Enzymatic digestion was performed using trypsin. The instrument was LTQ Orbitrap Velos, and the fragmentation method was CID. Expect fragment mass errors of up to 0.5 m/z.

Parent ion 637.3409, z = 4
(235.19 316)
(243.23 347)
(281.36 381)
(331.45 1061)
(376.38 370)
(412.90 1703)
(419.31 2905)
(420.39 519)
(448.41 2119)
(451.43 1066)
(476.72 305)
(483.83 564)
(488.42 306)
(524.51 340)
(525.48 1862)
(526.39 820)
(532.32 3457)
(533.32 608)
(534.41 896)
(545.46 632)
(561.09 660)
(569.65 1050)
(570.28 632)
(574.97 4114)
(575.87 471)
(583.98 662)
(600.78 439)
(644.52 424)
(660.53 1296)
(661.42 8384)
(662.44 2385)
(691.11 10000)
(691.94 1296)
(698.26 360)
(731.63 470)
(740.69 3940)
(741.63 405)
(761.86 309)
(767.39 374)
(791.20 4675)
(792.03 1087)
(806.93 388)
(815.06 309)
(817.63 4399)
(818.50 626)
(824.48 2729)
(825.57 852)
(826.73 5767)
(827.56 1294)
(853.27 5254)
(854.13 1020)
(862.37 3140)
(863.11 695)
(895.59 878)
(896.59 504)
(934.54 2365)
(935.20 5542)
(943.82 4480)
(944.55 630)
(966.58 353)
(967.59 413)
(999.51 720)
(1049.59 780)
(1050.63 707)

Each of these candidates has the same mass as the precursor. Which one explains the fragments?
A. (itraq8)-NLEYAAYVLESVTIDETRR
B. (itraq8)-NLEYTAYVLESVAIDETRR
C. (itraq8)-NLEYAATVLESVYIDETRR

Candidate C. Matched ions (b and y): 14 for A, 11 for B and 19 for C.

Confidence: 0.99
Explained peaks:
y4^2	281.36
b3^2 or y2	331.45
b4^2	412.90
b1	419.31
b1 iso1	420.39
b5^2	448.41
b2	532.32
b2 iso1	533.32
b7^2	534.41
y15^3	574.97
b3	661.42
b3 iso1	662.44
y11^2	691.11
y12^2	740.69
y13^2	791.20
y14-18^2	817.63
b4	824.48
b4 iso1	825.57
y14^2	826.73
y15^2	862.37
b5	895.59
b5 iso1	896.59
y7-18 or y16-18^2	934.54
y16^2	943.82
b6	966.58